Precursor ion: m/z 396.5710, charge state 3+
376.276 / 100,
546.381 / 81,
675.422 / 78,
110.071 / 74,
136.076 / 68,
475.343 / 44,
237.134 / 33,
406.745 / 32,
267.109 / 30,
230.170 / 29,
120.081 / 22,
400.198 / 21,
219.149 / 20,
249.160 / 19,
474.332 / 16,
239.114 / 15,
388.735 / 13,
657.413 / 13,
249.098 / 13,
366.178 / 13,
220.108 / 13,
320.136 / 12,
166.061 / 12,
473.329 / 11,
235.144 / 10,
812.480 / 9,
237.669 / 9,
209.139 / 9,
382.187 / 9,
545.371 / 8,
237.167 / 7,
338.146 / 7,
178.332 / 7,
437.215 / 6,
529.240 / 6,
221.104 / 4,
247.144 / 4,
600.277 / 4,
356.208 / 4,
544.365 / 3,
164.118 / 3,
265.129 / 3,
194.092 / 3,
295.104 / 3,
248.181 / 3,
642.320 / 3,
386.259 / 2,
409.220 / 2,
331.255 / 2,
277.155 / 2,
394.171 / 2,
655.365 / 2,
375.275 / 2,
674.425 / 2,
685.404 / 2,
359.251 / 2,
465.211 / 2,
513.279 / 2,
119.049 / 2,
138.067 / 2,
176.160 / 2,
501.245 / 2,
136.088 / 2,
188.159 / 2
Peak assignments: 376.276 [y1 +K[+229.1629]]; 475.343 [y2 +V]; 546.381 [y3 +A]; 675.422 [y4 +E]; 812.480 [y5 +H]; 406.745 [y5++]; 277.155 [b2 +LY]; 513.279 [b4 +VH]; 642.320 [b5 +E]; 359.251 [y1-NH3]; 657.413 [y4-H2O]; 249.160 [a2]; 209.139 [internal-VH-CO]; 237.134 [internal-VH]; 239.114 [internal-HE-CO]; 249.098 [internal-HE-H2O]; 267.109 [internal-HE]; 320.136 [internal-HEA-H2O]; 338.146 [internal-HEA]; 366.178 [internal-VHE]; 400.198 [internal-YVH]; 437.215 [internal-VHEA]; 529.240 [internal-YVHE]; 110.071 [immonium H]; 136.076 [immonium Y]; 230.170 [tag ion]
Interpretation: LYVHEAVK[+229.1629] - very strong
Calculated mass: 1186.6913 Da
Mass error: -0.1 ppm
Explained intensity: 76%
Backbone bonds with an ion: 6 of 7
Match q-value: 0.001
Protein: Plectin (PLEC, Q15149)
Location: 3544-3551
Neutral mass: 1186.691 Da
Residues whose order the peaks leave open: L1-Y2

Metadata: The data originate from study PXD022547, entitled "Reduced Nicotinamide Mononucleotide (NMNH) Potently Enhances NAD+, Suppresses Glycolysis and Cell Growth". Derived from Homo sapiens. Experimental condition: material: cultured cells. Enzyme used for proteolysis: trypsin. Fragmentation by HCD; spectra measured on Orbitrap Fusion Lumos.